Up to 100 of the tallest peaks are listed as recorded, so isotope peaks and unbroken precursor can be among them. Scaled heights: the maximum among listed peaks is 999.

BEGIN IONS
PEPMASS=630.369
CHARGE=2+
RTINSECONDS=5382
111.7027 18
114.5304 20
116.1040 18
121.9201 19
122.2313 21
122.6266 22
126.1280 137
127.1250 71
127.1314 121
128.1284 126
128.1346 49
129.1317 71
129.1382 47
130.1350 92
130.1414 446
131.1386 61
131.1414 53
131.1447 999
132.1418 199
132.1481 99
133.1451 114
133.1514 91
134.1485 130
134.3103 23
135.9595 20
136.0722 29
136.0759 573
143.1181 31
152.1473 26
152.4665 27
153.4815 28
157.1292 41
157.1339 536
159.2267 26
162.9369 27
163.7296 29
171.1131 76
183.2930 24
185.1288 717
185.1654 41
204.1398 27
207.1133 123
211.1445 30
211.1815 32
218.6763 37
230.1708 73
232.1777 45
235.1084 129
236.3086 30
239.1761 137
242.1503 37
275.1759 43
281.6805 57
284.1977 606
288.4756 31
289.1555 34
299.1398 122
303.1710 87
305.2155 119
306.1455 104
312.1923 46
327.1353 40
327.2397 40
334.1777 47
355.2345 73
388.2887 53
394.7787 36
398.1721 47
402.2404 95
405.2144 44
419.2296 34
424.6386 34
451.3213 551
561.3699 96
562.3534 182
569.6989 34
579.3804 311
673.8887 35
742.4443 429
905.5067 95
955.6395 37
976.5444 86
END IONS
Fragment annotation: 131.1447 is reporter ion, 185.1288 is b2, 284.1977 is b3, 136.0759 is immonium Y, 451.3213 is y1, 157.1339 is a2, 130.1414 is reporter ion, 742.4443 is y3, 579.3804 is y2, 132.1418 is reporter ion, 562.3534 is y2-NH3, 126.1280 is reporter ion, 134.1485 is reporter ion, 235.1084 is AY internal, 128.1284 is reporter ion, 207.1133 is AY-CO internal, 299.1398 is YY-CO internal, 127.1314 is reporter ion, 305.2155 is whole tag, 133.1451 is reporter ion, 132.1481 is reporter ion, 561.3699 is y2-H2O, 905.5067 is y4, 130.1350 is reporter ion, 133.1514 is reporter ion, 976.5444 is y5, 171.1131 is VA internal, 355.2345 is b4, 129.1317 is reporter ion, 127.1250 is reporter ion, 131.1386 is reporter ion, 131.1414 is reporter ion, 128.1346 is reporter ion, 398.1721 is AYY internal, 334.1777 is VAY internal, 129.1382 is reporter ion, 327.1353 is YY internal, 327.2397 is a4, 143.1181 is VA-CO internal
Peptide: ALVAYYQK(tmtpro) (confidence 99%)
Chemical formula: C54[13C]7H95N11[15N]2O15; Monoisotopic mass: 1258.7246 Da; Cleavages seen: 6 of 7; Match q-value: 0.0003; Species: Mus musculus; Measured neutral mass: 1258.723 Da

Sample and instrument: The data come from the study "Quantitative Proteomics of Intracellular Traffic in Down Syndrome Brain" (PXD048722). The sample was obtained from Mus musculus. Sample details: strain: Ts65Dn x B6C3F1 offspring; material: cerebral cortex synaptic fraction; extract: Triton-insoluble synaptic fraction. Digestion: trypsin. Data were collected on Orbitrap Fusion.